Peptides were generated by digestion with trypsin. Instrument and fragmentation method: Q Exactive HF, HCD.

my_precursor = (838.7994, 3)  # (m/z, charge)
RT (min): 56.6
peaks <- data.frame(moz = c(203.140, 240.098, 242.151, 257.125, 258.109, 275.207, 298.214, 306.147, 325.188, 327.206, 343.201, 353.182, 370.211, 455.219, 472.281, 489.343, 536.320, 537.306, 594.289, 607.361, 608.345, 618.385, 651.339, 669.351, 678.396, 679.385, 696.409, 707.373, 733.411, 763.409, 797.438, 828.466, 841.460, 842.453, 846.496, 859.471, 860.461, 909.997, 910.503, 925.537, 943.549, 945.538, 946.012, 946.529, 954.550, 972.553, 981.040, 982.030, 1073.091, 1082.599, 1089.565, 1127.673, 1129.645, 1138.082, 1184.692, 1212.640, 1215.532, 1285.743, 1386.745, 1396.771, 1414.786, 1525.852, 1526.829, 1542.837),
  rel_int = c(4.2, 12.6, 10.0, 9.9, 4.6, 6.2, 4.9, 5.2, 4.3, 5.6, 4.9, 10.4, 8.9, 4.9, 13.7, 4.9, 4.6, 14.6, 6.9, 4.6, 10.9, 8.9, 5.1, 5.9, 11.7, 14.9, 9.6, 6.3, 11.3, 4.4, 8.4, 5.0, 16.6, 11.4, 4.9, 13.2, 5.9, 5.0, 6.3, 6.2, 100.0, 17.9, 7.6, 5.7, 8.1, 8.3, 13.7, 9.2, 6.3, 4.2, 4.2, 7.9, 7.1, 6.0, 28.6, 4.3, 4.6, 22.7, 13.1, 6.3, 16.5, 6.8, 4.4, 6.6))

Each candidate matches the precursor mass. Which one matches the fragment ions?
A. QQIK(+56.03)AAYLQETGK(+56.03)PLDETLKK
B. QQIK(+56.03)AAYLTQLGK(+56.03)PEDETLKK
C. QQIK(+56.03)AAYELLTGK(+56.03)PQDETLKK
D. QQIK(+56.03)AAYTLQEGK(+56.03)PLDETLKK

A, QQIK(+56.03)AAYLQETGK(+56.03)PLDETLKK. b and y ions matched to peaks: 22 for A, 16 for B, 13 for C and 19 for D.

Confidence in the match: fairly high, 90%
Identified fragments: 240.098 [b(2)-NH3], 242.151 [QI internal], 257.125 [b(2)], 258.109 [QE internal], 275.207 [y(2)], 298.214 [IK(+56.03) internal], 306.147 [AAY internal], 325.188 [TGK(+56.03)-H2O internal], 327.206 [K(+56.03)AA internal], 343.201 [TGK(+56.03) internal], 353.182 [b(3)-NH3], 370.211 [b(3)], 455.219 [PLDE internal], 472.281 [y(8)++], 489.343 [y(4)], 536.320 [b(4)-H2O], 537.306 [b(4)-NH3], 607.361 [b(5)-H2O], 608.345 [b(5)-NH3], 618.385 [y(5)], 669.351 [PLDETL internal], 678.396 [b(6)-H2O], 679.385 [b(6)-NH3], 696.409 [b(6)], 733.411 [y(6)], 763.409 [y(13)-NH3++], 828.466 [y(14)++], 841.460 [b(7)-H2O], 842.453 [b(7)-NH3], 846.496 [y(7)], 859.471 [b(7)], 909.997 [y(15)++], 910.503 [y(15)++ 13C], 925.537 [y(8)-H2O], 943.549 [y(8)], 954.550 [b(8)-H2O], 972.553 [b(8)], 981.040 [y(17)++], 1073.091 [y(18)++], 1082.599 [b(9)-H2O], 1127.673 [y(9)], 1129.645 [y(19)++], 1184.692 [y(10)], 1212.640 [b(10)-NH3], 1285.743 [y(11)], 1396.771 [y(12)-H2O], 1414.786 [y(12)], 1542.837 [y(13)]